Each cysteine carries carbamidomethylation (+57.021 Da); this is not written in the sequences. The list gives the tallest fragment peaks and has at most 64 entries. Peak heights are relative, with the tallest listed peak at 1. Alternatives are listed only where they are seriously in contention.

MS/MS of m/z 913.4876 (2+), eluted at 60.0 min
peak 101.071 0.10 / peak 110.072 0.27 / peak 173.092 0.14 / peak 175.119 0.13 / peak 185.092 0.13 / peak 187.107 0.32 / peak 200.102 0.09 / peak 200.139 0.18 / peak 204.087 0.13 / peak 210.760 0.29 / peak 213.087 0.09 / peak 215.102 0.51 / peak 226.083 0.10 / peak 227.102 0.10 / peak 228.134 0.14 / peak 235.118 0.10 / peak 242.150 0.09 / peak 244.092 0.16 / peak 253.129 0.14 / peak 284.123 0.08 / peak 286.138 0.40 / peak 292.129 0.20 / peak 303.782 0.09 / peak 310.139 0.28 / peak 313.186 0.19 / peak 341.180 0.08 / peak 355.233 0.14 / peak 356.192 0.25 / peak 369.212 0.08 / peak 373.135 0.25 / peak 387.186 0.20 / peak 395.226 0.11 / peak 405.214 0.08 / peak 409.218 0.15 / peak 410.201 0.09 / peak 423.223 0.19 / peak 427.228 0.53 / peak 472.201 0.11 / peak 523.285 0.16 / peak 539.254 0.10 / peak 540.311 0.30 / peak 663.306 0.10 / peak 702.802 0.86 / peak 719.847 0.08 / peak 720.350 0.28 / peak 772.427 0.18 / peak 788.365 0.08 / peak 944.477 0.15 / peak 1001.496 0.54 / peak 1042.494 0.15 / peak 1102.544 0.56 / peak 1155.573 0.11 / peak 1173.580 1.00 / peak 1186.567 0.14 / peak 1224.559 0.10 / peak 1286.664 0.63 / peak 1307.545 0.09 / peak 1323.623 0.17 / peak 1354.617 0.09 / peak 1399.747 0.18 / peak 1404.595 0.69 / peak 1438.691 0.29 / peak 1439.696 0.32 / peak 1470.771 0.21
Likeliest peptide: NIQALIATGGDVNAAIER (confident)
Modifications: none | Calculated monoisotopic mass: 1824.9694 Da | Matched intensity: 39% | Bonds covered: 10 of 17 | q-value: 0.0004 | Protein match: Ubiquilin (LOC116300096, A0A6P8IDY6) | Position in protein: 566-583 | Precursor neutral mass: 1824.961 Da | Residues whose order the peaks leave open: N1-I2, G10-D11, V12-E17
What each peak is: 1173.58 y12 | 1286.66 y13 | 1102.54 y11 | 1001.50 y10 | 427.23 b4 | 540.31 b5 | 356.19 b3 | 313.19 internal IQA | 200.14 a2 | 772.43 y7 | 1399.75 y14 | 523.29 b5-NH3 | 409.22 b4-H2O | 944.48 y9 | 228.13 b2 | 175.12 y1 | 1155.57 y12-H2O | 101.07 imm Q | 410.20 b4-NH3

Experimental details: The sample comes from Actinia fragacea. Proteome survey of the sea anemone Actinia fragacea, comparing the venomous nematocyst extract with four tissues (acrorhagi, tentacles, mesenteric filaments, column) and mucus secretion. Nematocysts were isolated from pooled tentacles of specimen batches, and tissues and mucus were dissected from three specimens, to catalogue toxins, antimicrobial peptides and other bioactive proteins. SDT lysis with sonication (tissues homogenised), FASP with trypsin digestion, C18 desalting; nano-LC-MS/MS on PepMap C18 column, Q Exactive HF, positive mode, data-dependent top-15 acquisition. Sample conditions: extract: SDT buffer protein extract, trypsin digest. Proteins were digested with trypsin. Note that the data were acquired on Q Exactive HF with HCD fragmentation.